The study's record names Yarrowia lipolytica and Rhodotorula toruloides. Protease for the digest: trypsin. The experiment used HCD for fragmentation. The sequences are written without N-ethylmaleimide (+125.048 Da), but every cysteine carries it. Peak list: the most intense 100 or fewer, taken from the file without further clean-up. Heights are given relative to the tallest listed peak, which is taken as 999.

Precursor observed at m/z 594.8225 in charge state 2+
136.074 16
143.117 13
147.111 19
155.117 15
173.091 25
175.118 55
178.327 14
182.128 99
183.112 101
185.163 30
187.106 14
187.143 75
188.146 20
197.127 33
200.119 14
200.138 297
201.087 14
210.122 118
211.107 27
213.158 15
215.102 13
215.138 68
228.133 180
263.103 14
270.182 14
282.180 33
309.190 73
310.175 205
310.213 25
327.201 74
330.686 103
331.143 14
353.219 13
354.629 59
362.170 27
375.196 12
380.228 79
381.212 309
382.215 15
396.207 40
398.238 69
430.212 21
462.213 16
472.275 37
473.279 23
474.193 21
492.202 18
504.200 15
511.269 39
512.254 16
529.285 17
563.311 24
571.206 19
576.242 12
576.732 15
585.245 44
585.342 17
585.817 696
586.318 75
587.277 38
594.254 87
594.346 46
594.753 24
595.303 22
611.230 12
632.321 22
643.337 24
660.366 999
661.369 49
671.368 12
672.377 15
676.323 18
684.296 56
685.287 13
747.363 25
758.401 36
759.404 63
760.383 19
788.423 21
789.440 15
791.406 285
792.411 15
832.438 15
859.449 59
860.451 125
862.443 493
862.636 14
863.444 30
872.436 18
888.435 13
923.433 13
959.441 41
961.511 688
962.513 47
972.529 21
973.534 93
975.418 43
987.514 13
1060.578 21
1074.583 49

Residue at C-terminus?
Arginine [R].

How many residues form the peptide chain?
Number of residues: 11.

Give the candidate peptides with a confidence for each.
QVVAMPTTSVR
Confidence in the match: near certain

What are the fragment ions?
660.366 y(6), 585.817 p-H2O²⁺, 961.511 y(9), 862.443 y(8), 381.212 b(4)-NH3, 200.138 a(2), 791.406 y(7), 310.175 b(3)-NH3, 228.133 b(2), 210.122 b(2)-H2O, 330.686 y(6)²⁺, 380.228 b(4)-H2O, 586.318 p-H2O²⁺ 13C, 327.201 b(3), 309.190 b(3)-H2O, 398.238 b(4), 175.118 y(1), 661.369 y(6) 13C, 962.513 y(9) 13C, 396.207 y(7)²⁺, 511.269 b(5)-H2O, 863.444 y(8) 13C, 211.107 b(2)-NH3, 563.311 y(5), 643.337 y(6)-NH3, 1060.578 y(10), 512.254 b(5)-NH3, 792.411 y(7) 13C, 382.215 b(4)-NH3 13C, 187.106 int(SV), 270.182 int(VVA)
Likely co-fragmented peptide: ITITSAQPLDK (2+), giving 147.111 y(1), 215.138 b(2), 472.275 y(4), 671.368 y(6), 758.401 y(7), 859.449 y(8), 972.529 y(9)